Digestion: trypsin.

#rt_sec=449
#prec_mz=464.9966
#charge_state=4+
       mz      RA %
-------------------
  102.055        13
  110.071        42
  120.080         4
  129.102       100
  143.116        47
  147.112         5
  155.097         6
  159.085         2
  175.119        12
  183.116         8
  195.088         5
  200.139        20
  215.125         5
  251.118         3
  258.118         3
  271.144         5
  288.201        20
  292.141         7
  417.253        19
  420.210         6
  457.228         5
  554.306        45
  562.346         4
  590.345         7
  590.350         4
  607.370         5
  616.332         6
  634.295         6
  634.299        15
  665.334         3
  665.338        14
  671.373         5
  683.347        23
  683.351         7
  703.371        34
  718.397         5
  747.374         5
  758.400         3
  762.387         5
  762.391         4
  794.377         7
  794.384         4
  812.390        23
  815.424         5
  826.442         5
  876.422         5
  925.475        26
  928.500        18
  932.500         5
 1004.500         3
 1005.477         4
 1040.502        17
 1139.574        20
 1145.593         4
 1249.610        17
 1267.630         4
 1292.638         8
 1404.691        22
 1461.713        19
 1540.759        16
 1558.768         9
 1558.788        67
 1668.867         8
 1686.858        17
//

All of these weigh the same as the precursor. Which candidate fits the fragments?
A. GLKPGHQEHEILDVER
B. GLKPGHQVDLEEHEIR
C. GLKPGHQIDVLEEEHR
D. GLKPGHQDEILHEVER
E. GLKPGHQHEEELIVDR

GLKPGHQVDLEEHEIR, choice B.

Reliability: 99%
Labelled peaks: 102.06 (imm E), 110.07 (imm H), 143.12 (a_2), 175.12 (y_1), 195.09 (internal GH), 288.20 (y_2), 292.14 (internal PGH), 457.23 (internal VDLE), 554.31 (y_4), 562.35 (a_6), 590.35 (b_6), 634.30 (internal PGHQVD), 665.34 (y_5-H2O), 683.35 (y_5), 718.40 (b_7), 794.38 (y_6-H2O), 812.39 (y_6), 925.48 (y_7), 932.50 (b_9), 1040.50 (y_8), 1139.57 (y_9), 1249.61 (y_10-H2O), 1267.63 (y_10), 1404.69 (y_11), 1461.71 (y_12), 1540.76 (y_13-H2O), 1558.77 (y_13), 1668.87 (y_14-H2O), 1686.86 (y_14)